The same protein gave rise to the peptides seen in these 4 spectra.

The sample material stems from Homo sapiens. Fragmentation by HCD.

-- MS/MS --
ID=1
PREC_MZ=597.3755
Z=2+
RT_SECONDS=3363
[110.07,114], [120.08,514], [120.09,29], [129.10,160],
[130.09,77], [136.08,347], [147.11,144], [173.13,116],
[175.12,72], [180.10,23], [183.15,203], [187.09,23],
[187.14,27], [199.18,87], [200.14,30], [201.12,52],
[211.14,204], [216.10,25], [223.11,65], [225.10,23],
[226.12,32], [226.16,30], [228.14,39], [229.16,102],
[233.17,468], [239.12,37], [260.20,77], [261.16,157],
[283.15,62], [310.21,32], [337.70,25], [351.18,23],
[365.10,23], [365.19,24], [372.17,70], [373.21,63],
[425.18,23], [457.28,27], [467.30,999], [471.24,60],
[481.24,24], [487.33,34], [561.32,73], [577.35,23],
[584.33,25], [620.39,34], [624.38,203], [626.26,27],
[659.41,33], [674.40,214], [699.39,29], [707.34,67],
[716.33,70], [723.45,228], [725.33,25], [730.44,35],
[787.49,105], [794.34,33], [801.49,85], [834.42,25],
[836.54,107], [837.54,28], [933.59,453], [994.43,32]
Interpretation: FLPLVHNIIK
Match probability: 99%
Annotated peaks: y8++ 467.30, immonium F 120.08, a2 233.17, y8 933.59, y6 723.45, internal-PLVHNI 674.40, internal-LP 211.14, internal-LP-CO 183.15, y5 624.38, y1-H2O 129.10, b2 261.16, y1 147.11, immonium H 110.07, y7 836.54, y2 260.20, y1-NH3 130.09, internal-PLVHN 561.32, internal-NI 228.14, y4 487.33, internal-PLV 310.21, internal-NI-CO 200.14, internal-HNI 365.19, internal-VHN 351.18

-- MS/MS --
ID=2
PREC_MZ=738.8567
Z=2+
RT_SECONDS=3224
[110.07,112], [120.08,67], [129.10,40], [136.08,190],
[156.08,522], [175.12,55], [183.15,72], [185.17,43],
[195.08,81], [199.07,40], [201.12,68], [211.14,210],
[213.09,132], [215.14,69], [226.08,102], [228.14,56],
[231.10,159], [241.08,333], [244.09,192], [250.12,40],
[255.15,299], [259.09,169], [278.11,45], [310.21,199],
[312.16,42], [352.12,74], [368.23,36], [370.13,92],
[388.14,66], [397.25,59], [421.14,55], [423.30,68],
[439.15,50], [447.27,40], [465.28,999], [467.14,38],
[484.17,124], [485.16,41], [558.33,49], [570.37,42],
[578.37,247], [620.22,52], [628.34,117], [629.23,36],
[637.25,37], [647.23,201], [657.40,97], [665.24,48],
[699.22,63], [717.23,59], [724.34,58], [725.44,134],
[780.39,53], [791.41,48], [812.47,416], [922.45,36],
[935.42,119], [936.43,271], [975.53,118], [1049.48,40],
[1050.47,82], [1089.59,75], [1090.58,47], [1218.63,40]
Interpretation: EEENYSFLPLVH
Match probability: 99%
Annotated peaks: y4 465.28, y1 156.08, y7 812.47, b2-H2O 241.08, y2 255.15, y5 578.37, internal-LP 211.14, b5-H2O 647.23, internal-PLV 310.21, internal-EN 244.09, immonium Y 136.08, b2 259.09, a2 231.10, y6 725.44, b4-H2O 484.17, y8 975.53, immonium H 110.07, internal-EN-H2O 226.08, b3-H2O 370.13, internal-LP-CO 183.15, internal-LPLV 423.30, immonium F 120.08, b3 388.14, b5 665.24, internal-NY 278.11, y10 1218.63, internal-NY-CO 250.12, y4-H2O 447.27, a5 637.25, y3 368.23

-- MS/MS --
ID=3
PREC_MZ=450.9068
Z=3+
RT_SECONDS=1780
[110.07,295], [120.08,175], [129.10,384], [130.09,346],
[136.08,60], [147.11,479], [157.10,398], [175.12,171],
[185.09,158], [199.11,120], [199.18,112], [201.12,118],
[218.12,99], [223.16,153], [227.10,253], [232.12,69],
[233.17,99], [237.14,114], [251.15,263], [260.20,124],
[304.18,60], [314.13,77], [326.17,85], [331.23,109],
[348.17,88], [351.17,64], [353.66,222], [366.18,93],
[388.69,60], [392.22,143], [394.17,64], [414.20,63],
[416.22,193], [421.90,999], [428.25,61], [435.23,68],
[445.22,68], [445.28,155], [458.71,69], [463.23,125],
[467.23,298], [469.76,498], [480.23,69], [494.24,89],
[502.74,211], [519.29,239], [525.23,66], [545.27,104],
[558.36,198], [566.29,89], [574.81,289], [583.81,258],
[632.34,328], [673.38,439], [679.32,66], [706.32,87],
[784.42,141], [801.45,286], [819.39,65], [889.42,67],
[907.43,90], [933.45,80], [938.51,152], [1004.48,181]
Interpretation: SPEVHQDLNALK
Match probability: 99%
Annotated peaks: y11+++ 421.90, y8++ 469.76, y1 147.11, a2 157.10, y1-H2O 129.10, y1-NH3 130.09, y11++ 632.34, immonium H 110.07, y10-H2O++ 574.81, y7 801.45, y10++ 583.81, internal-PE 227.10, y9++ 519.29, y5 558.36, b2 185.09, y4 445.28, y8 938.51, y7-H2O++ 392.22, y7-NH3 784.42, internal-PEVH 463.23, y2 260.20, internal-PE-CO 199.11, internal-VH 237.14, y3 331.23, internal-EVH 366.18, internal-EVHQ 494.24, internal-EVH-H2O 348.17, internal-PEVHQD 706.32, internal-PEV 326.17, b3 314.13, internal-DLNA 414.20, y4-NH3 428.25

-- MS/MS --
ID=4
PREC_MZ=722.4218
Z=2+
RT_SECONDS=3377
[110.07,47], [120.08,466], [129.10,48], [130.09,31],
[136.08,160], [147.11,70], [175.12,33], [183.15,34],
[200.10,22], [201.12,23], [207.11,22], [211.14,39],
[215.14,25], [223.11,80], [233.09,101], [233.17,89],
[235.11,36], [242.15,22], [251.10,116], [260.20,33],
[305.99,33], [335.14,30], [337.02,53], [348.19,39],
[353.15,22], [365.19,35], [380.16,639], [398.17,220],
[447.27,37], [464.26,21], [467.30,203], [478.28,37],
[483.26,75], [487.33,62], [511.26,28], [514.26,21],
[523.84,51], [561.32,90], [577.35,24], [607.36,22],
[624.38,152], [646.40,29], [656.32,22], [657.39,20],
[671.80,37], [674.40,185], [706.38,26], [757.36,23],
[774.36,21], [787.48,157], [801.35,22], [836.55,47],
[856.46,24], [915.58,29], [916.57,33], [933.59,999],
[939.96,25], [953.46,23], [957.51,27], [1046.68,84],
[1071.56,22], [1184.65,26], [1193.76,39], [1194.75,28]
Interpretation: YSFLPLVHNIIK
Match probability: 99%
Annotated peaks: y8 933.59, b3-H2O 380.16, immonium F 120.08, b3 398.17, y8++ 467.30, internal-PLVHNI 674.40, immonium Y 136.08, y5 624.38, b2 251.10, b2-H2O 233.09, internal-PLVHN 561.32, y9 1046.68, a2 223.11, a4 483.26, y1 147.11, y4 487.33, y9++ 523.84, y1-H2O 129.10, y7 836.55, immonium H 110.07, internal-SFL 348.19, internal-LP 211.14, internal-HNII 478.28, internal-PLVH 447.27, internal-SF 235.11, internal-HNI 365.19, internal-LP-CO 183.15, y2 260.20, y8-NH3 916.57, y1-NH3 130.09, b4 511.26, b8 957.51, b10 1184.65, b9 1071.56, internal-SF-CO 207.11, y5-NH3 607.36, internal-LVHN 464.26

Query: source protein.
Mediator of RNA polymerase II transcription subunit 9 (MED9, Q9NWA0).

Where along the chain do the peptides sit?
EEENYSFLPLVH (59-70), YSFLPLVHNIIK (63-74), FLPLVHNIIK (65-74), SPEVHQDLNALK (80-91).

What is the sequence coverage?
Coverage 19% (28/146 residues).